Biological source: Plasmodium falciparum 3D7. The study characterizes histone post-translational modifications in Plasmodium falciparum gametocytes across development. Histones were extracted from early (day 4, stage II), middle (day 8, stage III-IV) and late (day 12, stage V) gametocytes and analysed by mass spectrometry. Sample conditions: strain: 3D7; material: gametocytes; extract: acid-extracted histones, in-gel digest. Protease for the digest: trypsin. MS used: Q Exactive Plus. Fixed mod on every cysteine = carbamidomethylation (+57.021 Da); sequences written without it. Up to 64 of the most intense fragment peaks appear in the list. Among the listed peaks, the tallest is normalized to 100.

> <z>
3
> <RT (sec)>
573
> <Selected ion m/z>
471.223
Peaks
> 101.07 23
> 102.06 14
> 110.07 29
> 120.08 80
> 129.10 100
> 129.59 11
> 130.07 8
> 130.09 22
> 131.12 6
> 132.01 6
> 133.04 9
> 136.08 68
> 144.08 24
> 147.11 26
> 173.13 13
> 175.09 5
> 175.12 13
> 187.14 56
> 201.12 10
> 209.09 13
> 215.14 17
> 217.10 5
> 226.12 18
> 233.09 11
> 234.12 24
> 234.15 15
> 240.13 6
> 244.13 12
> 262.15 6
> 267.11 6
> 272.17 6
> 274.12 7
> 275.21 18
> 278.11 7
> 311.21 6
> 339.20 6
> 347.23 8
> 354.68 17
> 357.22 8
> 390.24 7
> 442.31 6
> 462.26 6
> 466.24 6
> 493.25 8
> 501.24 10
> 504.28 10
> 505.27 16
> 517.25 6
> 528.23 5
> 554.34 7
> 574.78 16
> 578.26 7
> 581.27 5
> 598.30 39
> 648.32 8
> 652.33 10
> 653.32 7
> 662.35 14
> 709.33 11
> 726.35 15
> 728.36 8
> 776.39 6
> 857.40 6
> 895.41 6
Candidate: DKLCENFDDKK
Probability: 0.99
Modified residues: only the fixed ones
Chemical formula: C59H94N16O22S
Calculated mass: 1410.6449 Da
Share of listed intensity explained: 38%
Backbone bonds with an ion: 8 of 10
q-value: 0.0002
Species: Plasmodium falciparum
Stretches of unproven order: D1-K2, E5-N6
Fragment matches: 147.11 -> y1 | 275.21 -> y2 | 390.24 -> y3 | 505.27 -> y4 | 652.33 -> y5 | 895.41 -> y7 | 528.23 -> y8(2+) | 244.13 -> b2 | 357.22 -> b3 | 517.25 -> b4 | 129.10 -> y1-18 | 130.09 -> y1-17 | 129.59 -> y2-17(2+) | 226.12 -> b2-18 | 339.20 -> b3-18 | 102.06 -> immonium E | 120.08 -> immonium F | 133.04 -> immonium C(cam)
Probably mixed in: NFYKEHEDISK (3+), giving 234.15 -> y2 | 347.23 -> y3 | 462.26 -> y4 | 728.36 -> y6 | 857.40 -> y7